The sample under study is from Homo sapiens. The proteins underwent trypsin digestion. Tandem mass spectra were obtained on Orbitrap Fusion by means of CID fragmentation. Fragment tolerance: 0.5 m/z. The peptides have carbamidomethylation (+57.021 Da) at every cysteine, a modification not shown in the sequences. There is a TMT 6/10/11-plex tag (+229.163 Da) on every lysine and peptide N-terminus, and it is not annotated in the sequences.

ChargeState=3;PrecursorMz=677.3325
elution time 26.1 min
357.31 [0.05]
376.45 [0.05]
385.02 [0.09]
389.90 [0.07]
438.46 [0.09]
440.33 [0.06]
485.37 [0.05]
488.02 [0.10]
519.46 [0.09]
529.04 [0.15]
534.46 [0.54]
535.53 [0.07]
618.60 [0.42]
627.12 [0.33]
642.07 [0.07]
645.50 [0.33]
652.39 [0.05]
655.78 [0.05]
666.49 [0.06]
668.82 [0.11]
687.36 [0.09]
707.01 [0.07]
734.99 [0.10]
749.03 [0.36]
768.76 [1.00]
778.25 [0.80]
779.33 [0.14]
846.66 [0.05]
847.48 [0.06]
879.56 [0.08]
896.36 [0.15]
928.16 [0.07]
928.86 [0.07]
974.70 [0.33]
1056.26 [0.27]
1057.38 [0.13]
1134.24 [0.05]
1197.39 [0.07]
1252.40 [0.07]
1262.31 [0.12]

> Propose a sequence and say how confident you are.
DSSVCPVCQPHPVYR
Confidence: confident
Other candidates: none

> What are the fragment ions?
- 385.02: y6++
- 438.46: b6++
- 488.02: b7++
- 519.46: b3+
- 529.04: y8++
- 534.46: y4+
- 535.53: y4+ isotope
- 618.60: b4+
- 627.12: y10++
- 707.01: y11++
- 749.03: b11++
- 768.76: y6+
- 778.25: b5+
- 779.33: b5+ isotope
- 879.56: y7-NH3+
- 896.36: y7+
- 928.86: b14++
- 974.70: b7+

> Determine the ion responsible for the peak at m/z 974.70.
The m/z 974.70 peak is b7+, meaning the first 7 residues (DSSVCPV), charge 1+.

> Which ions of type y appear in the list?
y4, y6, y7, y8, y10 and y11.